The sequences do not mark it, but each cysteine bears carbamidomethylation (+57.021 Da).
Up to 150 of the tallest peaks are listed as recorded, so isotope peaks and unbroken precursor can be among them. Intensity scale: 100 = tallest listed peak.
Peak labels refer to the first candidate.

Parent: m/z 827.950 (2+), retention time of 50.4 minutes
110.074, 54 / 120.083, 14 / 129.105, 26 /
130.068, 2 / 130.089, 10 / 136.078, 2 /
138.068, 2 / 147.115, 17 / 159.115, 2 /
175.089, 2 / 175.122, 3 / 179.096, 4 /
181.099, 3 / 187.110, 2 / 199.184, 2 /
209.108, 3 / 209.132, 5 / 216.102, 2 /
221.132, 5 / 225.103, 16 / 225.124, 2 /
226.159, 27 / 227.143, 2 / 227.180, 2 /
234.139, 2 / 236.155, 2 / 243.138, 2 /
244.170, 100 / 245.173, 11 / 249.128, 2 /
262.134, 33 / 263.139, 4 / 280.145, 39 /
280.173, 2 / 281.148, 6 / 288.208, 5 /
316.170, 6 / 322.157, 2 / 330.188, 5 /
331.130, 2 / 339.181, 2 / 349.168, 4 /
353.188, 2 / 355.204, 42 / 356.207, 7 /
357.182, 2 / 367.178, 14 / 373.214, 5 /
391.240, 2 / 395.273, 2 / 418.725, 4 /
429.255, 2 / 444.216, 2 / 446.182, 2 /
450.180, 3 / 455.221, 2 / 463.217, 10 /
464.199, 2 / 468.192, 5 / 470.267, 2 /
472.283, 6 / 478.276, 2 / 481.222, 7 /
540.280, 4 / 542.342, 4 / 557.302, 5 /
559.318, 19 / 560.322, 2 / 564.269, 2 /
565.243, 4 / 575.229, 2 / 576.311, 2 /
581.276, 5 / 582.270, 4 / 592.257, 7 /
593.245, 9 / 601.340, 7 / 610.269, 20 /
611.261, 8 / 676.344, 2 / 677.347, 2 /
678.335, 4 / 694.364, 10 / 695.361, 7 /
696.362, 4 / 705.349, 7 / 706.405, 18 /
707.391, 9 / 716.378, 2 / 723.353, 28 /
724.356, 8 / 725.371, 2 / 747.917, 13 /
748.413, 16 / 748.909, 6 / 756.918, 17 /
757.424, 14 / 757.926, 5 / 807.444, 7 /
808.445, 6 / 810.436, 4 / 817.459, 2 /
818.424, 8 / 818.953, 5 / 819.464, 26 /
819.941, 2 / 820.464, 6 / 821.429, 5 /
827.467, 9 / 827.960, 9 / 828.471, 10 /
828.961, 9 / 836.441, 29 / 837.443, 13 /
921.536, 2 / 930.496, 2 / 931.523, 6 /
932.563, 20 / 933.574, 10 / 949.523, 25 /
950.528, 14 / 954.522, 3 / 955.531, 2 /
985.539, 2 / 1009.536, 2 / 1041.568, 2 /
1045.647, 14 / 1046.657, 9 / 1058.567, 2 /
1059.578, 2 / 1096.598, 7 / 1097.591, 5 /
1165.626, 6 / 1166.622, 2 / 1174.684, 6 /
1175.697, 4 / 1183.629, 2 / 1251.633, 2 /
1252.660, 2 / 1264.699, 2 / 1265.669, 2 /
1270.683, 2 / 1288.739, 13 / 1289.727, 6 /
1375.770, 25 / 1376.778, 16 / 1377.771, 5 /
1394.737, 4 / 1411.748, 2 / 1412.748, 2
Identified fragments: 147.115 -> y1 +K, 244.170 -> y2 +P, 373.214 -> y3 +Q[Deamidated], 472.283 -> y4 +V, 559.318 -> y5 +S, 932.563 -> y8 +LIF, 1045.647 -> y9 +I, 1174.684 -> y10 +E, 1288.739 -> y11 +N, 1375.770 -> y12 +S, 756.918 -> y13 2+ +H, 280.145 -> b3 +AAH, 367.178 -> b4 +S, 481.222 -> b5 +N, 610.269 -> b6 +E, 723.353 -> b7 +I, 836.441 -> b8 +L, 418.725 -> b8 2+, 949.523 -> b9 +I, 1096.598 -> b10 +F, 1183.629 -> b11 +S, 1411.748 -> b13 +VQ[Deamidated], 129.105 -> y1-H2O, 130.089 -> y1-NH3, 226.159 -> y2-H2O, 227.143 -> y2-NH3, 355.204 -> y3-H2O, 747.917 -> y13-H2O 2+, 748.413 -> y13-NH3 2+, 262.134 -> b3-H2O, 349.168 -> b4-H2O, 463.217 -> b5-H2O, 464.199 -> b5-NH3, 592.257 -> b6-H2O, 593.245 -> b6-NH3, 705.349 -> b7-H2O, 818.424 -> b8-H2O, 931.523 -> b9-H2O, 1165.626 -> b11-H2O, 1264.699 -> b12-H2O, 1265.669 -> b12-NH3, 339.181 -> a4, 582.270 -> a6, 695.361 -> a7, 808.445 -> a8, 921.536 -> a9, 818.953 -> parent-H2O 2+, 827.960 -> parent 2+, 159.115 -> int SV-CO, 187.110 -> int SV, 199.184 -> int IL-CO, 209.108 -> int AH, 225.103 -> int HS, 227.180 -> int IL, 243.138 -> int EI, 331.130 -> int SNE, 357.182 -> int NEI, 444.216 -> int SNEI, 468.192 -> int HSNE, 470.267 -> int NEIL, 110.074 -> imm H, 120.083 -> imm F, 245.173 -> y2 isotope, 263.139 -> b3-H2O isotope, 281.148 -> b3 isotope, 356.207 -> y3-H2O isotope, 560.322 -> y5 isotope, 696.362 -> a7 isotope, 724.356 -> b7 isotope, 748.909 -> y13-NH3 2+ isotope, 757.424 -> y13 2+ isotope, 757.926 -> y13 2+ 2nd isotope, 837.443 -> b8 isotope, 933.574 -> y8 isotope, 950.528 -> b9 isotope, 1046.657 -> y9 isotope, 1166.622 -> b11-H2O isotope, 1175.697 -> y10 isotope, 1376.778 -> y12 isotope, 1377.771 -> y12 2nd isotope, 1412.748 -> b13 isotope
Top hit: AAHSNEILIFSVQ[Deamidated]PK
Estimated probability: 99%
Competing matches: nothing close
PTMs: deamidation on Q13
Chemical formula: C75H119N19O23
Share of listed intensity explained: 77%
Backbone bonds with an ion: 13 of 14
Stretches of unproven order: none

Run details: Organism of origin: Homo sapiens. Protease for the digest: trypsin. The fragments were produced by HCD.